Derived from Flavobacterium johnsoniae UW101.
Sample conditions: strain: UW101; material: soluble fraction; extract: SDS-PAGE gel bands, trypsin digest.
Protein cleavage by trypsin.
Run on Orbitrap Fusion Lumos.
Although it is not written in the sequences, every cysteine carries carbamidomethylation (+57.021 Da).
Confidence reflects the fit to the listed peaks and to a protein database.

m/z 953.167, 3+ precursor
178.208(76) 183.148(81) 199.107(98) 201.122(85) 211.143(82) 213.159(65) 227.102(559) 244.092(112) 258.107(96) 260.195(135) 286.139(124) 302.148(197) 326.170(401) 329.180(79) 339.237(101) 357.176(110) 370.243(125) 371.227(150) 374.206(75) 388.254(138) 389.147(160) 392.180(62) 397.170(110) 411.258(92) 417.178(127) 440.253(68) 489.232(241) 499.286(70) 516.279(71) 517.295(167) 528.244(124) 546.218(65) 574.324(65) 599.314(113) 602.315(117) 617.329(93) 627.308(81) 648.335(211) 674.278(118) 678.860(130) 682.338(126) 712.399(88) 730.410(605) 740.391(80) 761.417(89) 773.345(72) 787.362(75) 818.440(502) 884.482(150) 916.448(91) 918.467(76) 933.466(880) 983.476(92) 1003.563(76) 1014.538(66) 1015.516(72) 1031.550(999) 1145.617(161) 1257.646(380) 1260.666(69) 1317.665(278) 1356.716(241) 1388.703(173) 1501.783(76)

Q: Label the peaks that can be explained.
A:
260.195	y2
388.254	y3
517.295	y4
648.335	y5
761.417	y6
818.440	y7
933.466	y8
1145.617	y10
1317.665	y12
1388.703	y13
1501.783	y14
339.237	b3
617.329	b5
730.410	b6
884.482	b8
1031.550	b9
516.279	b9^2
1257.646	b11
1356.716	b12
678.860	b12^2
370.243	y3-18
371.227	y3-17
499.286	y4-18
916.448	y8-17
1015.516	y9-17
599.314	b5-18
712.399	b6-18
1003.563	a9
183.148	internal PI-28
199.107	internal PE-28
211.143	internal PI
213.159	internal VL
227.102	internal PE
244.092	internal AGD
258.107	internal EQ
286.139	internal GDL
302.148	internal PGF
326.170	internal DIP
357.176	internal LAGD
374.206	internal PIY
389.147	internal MEQ
392.180	internal IYD
417.178	internal DGLM
489.232	internal PIYD
528.244	internal PGFPE
602.315	internal PIYDI
627.308	internal PGFPEV

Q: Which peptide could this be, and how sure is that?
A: KPIYDIPGFPEVLAGDLVDGLMEQIK, probability 0.99

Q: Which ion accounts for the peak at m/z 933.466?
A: The peak at m/z 933.466 comes from y8, that is, the last 8 residues (DGLMEQIK), charge 1+.